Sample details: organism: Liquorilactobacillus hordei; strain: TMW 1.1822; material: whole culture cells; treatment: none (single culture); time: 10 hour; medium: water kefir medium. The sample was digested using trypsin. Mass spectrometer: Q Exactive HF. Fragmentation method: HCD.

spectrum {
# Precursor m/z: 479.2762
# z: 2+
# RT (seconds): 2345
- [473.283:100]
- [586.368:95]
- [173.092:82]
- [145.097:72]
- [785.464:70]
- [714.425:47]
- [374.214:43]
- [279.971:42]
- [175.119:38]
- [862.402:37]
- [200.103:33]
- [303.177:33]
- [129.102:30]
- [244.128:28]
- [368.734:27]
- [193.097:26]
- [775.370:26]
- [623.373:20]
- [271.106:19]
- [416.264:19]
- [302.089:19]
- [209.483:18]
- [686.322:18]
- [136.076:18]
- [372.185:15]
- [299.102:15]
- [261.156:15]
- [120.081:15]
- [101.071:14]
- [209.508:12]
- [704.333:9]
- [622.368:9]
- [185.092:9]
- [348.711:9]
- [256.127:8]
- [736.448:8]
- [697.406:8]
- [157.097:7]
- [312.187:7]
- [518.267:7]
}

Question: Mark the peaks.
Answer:
m/z 101.071: immonium Q
m/z 145.097: a2
m/z 173.092: b2
m/z 175.119: y1
m/z 200.103: int AQ
m/z 244.128: b3
m/z 303.177: y3
m/z 372.185: b4
m/z 374.214: y4
m/z 473.283: y5
m/z 586.368: y6
m/z 714.425: y7
m/z 785.464: y8

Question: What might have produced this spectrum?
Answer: TAAQIVAGAR
Reliability: 99%